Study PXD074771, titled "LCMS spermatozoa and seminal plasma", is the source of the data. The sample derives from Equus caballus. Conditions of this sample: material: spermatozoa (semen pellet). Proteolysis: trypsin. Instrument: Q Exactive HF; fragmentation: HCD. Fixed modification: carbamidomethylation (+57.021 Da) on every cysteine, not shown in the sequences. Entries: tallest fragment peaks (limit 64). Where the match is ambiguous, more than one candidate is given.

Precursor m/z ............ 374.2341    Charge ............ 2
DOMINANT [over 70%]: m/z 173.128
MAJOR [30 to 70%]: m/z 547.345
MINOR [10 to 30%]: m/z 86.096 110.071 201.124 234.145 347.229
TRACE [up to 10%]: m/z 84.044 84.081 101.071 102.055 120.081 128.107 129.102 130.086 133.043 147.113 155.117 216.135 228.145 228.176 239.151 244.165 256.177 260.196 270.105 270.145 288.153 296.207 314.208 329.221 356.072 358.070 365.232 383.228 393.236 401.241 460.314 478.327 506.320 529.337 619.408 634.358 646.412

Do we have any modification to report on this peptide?
No, none.

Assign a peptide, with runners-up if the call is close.
TVSLLSK (very high)

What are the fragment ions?
147.113 -> y1, 234.145 -> y2, 347.229 -> y3, 460.314 -> y4, 547.345 -> y5, 646.412 -> y6, 201.124 -> b2, 288.153 -> b3, 401.241 -> b4, 129.102 -> y1-18, 130.086 -> y1-17, 216.135 -> y2-18, 329.221 -> y3-18, 529.337 -> y5-18, 270.145 -> b3-18, 383.228 -> b4-18, 173.128 -> a2, 365.232 -> p-18(2+), 314.208 -> internal-SLL, 84.081 -> Imm-K-17, 86.096 -> Imm-L/I

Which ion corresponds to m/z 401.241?
m/z 401.241, ion b4, the first 4 residues (TVSL), charge 1+.